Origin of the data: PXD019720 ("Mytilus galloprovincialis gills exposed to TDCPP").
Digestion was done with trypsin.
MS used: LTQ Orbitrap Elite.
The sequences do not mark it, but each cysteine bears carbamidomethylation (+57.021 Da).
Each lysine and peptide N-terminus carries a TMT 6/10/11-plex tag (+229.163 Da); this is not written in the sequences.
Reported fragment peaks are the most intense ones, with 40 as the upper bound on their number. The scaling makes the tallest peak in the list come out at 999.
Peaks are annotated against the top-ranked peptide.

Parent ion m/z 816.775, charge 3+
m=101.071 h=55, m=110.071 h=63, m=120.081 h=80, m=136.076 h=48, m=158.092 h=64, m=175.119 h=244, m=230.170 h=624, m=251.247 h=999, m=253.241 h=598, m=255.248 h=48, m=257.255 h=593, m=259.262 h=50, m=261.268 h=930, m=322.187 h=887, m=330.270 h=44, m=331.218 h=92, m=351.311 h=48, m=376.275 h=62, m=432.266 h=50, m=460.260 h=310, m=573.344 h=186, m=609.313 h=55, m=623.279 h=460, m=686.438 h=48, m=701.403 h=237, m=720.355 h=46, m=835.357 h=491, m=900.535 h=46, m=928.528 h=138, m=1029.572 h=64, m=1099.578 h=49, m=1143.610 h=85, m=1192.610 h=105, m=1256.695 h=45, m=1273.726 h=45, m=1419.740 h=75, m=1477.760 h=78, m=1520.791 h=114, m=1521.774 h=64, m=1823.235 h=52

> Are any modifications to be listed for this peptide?
No reportable modification.

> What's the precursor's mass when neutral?
It is 2447.303 Da, since (m/z − 1.00728) × 3 gives that value.

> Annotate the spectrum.
175.119 y1 +R, 322.187 y2 +F, 623.279 y5 +GED, 835.357 y7 +PD, 1192.610 y8 +K, 1419.740 y10 +NL, 1520.791 y11 +T, 331.218 b1 +T, 460.260 b2 +E, 573.344 b3 +L, 701.403 b4 +Q, 928.528 b6 +NI, 1029.572 b7 +T, 1143.610 b8 +N, 1256.695 b9 +L, 158.092 y1-NH3, 432.266 a2, 900.535 a6, 686.438 internal-TNLK, 101.071 Q immonium, 120.081 F immonium, 230.170 intact tag

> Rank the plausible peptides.
TELQNITNLKPDGEDFR
Reliability: 99%

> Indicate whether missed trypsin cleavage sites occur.
The peptide contains none.

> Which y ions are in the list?
y1, y2, y5, y7, y8, y10 and y11.

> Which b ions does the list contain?
b1, b2, b3, b4, b6, b7, b8 and b9.

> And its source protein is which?
CXXC motif containing zinc binding protein (MGAL_10B044146, A0A8B6HPX6), residues 10 to 26.